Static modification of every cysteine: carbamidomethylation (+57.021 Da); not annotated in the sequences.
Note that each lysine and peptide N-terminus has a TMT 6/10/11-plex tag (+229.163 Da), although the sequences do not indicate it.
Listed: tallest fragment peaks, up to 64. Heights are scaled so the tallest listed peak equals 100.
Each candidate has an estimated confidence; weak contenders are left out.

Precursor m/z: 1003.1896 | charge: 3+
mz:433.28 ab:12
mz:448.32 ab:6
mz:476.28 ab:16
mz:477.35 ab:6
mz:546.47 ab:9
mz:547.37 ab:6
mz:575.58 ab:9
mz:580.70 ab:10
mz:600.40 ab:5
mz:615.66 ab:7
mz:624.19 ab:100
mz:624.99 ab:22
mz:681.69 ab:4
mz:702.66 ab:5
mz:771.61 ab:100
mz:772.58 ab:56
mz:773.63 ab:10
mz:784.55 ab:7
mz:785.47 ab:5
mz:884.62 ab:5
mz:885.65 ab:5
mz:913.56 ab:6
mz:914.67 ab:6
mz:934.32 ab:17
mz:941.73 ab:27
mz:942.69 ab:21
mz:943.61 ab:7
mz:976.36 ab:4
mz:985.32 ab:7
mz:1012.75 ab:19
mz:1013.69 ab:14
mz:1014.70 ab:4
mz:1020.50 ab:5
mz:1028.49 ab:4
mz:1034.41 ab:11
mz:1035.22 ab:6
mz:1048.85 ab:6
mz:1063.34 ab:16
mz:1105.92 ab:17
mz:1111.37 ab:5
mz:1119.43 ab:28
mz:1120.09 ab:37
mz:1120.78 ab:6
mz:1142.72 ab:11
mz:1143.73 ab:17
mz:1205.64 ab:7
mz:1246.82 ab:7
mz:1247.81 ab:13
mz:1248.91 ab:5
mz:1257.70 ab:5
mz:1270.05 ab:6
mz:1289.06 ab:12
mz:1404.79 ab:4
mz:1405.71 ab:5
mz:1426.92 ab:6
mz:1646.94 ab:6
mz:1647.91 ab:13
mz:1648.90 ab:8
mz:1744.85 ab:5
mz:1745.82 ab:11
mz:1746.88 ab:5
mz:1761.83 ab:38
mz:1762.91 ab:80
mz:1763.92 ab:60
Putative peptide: QLEALENDNFQDDPHAGLPQLGK
Certainty: very strong, 99%
Monoisotopic mass: 3006.5453 Da | Share of listed intensity explained: 48% | Bond coverage: 13 of 22 | Residues whose order the peaks leave open: Q1-E3, A4-L5, N7-D8, N9-D12, P19-Q20, G22-K23
Fragment matches:
mz:433.28 ab:12 "y2"
mz:448.32 ab:6 "n/a"
mz:476.28 ab:16 "n/a"
mz:477.35 ab:6 "n/a"
mz:546.47 ab:9 "y3"
mz:547.37 ab:6 "n/a"
mz:575.58 ab:9 "y9++"
mz:580.70 ab:10 "n/a"
mz:600.40 ab:5 "b3"
mz:615.66 ab:7 "n/a"
mz:624.19 ab:100 "y10++"
mz:624.99 ab:22 "n/a"
mz:681.69 ab:4 "y11++"
mz:702.66 ab:5 "n/a"
mz:771.61 ab:100 "y5"
mz:772.58 ab:56 "y5 13C"
mz:773.63 ab:10 "n/a"
mz:784.55 ab:7 "b5"
mz:785.47 ab:5 "n/a"
mz:884.62 ab:5 "y6"
mz:885.65 ab:5 "a6"
mz:913.56 ab:6 "b6"
mz:914.67 ab:6 "n/a"
mz:934.32 ab:17 "n/a"
mz:941.73 ab:27 "y7"
mz:942.69 ab:21 "n/a"
mz:943.61 ab:7 "n/a"
mz:976.36 ab:4 "n/a"
mz:985.32 ab:7 "n/a"
mz:1012.75 ab:19 "y8"
mz:1013.69 ab:14 "y8 13C"
mz:1014.70 ab:4 "n/a"
mz:1020.50 ab:5 "n/a"
mz:1028.49 ab:4 "n/a"
mz:1034.41 ab:11 "b16++"
mz:1035.22 ab:6 "n/a"
mz:1048.85 ab:6 "n/a"
mz:1063.34 ab:16 "n/a"
mz:1105.92 ab:17 "n/a"
mz:1111.37 ab:5 "n/a"
mz:1119.43 ab:28 "b18++"
mz:1120.09 ab:37 "n/a"
mz:1120.78 ab:6 "n/a"
mz:1142.72 ab:11 "b8"
mz:1143.73 ab:17 "n/a"
mz:1205.64 ab:7 "n/a"
mz:1246.82 ab:7 "y10"
mz:1247.81 ab:13 "n/a"
mz:1248.91 ab:5 "n/a"
mz:1257.70 ab:5 "n/a"
mz:1270.05 ab:6 "n/a"
mz:1289.06 ab:12 "n/a"
mz:1404.79 ab:4 "n/a"
mz:1405.71 ab:5 "n/a"
mz:1426.92 ab:6 "n/a"
mz:1646.94 ab:6 "b12"
mz:1647.91 ab:13 "n/a"
mz:1648.90 ab:8 "n/a"
mz:1744.85 ab:5 "b13-NH3"
mz:1745.82 ab:11 "n/a"
mz:1746.88 ab:5 "n/a"
mz:1761.83 ab:38 "b13"
mz:1762.91 ab:80 "n/a"
mz:1763.92 ab:60 "n/a"

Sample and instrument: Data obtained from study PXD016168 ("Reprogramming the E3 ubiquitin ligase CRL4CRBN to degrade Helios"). The biological source of the sample is Homo sapiens. Sample conditions: run type: fraction series; strain: Jurkat; material: cells; health: T-cell acute lymphoblastic leukemia cell line; time: 4 hours; tmt channels: vehicle (DMSO) x3, ALV1 1 µM, ALV2 1 µM; fraction: 19. The digestion used trypsin. The peptide ions were fragmented by CID; the mass spectrometer was Orbitrap Fusion Lumos. Fragment m/z values are accurate only to about 0.5.